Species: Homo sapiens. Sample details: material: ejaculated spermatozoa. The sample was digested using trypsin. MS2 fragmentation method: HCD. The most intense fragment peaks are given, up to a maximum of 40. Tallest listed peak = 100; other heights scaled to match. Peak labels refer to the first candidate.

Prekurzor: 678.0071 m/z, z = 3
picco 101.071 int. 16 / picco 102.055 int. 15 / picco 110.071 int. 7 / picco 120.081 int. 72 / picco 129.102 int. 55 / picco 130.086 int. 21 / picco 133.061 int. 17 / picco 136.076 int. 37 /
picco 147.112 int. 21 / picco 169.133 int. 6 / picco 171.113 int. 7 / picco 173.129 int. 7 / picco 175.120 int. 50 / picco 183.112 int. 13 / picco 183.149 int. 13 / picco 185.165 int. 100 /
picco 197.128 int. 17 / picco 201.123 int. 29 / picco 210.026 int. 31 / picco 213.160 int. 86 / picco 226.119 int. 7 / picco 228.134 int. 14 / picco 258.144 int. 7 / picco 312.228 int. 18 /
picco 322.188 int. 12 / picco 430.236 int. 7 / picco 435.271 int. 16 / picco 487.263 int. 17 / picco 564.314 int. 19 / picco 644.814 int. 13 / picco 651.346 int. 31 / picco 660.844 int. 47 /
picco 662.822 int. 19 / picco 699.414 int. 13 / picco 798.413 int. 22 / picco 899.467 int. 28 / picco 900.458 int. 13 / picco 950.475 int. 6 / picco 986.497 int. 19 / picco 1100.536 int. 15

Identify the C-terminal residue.
That is arginine (R).

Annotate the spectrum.
175.120 [y1 +R]; 322.188 [y2 +F]; 435.271 [y3 +I]; 564.314 [y4 +E]; 651.346 [y5 +S]; 798.413 [y6 +F]; 899.467 [y7 +T]; 986.497 [y8 +S]; 1100.536 [y9 +N]; 213.160 [b2 +VI]; 312.228 [b3 +V]; 185.165 [a2]; 173.129 [internal LS-28]; 183.112 [internal LS-18]; 201.123 [internal LS]; 258.144 [internal LSG]; 102.055 [immonium E]; 120.081 [immonium F]

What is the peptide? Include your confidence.
- VIVLSGDTM(+15.99)NSTFSEIFR (prob. 0.99)

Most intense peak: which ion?
m/z: 185.165 | Ion: a2 | Description: the first 2 residues (VI), charge 1+, minus CO

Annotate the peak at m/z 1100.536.
The annotation at m/z 1100.536 is y9, which stands for the last 9 residues (NSTFSEIFR), charge 1+.

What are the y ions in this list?
y1, y2, y3, y4, y5, y6, y7, y8 and y9.

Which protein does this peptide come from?
Transketolase-like protein 2 (TKTL2, Q9H0I9), residues 339 to 356.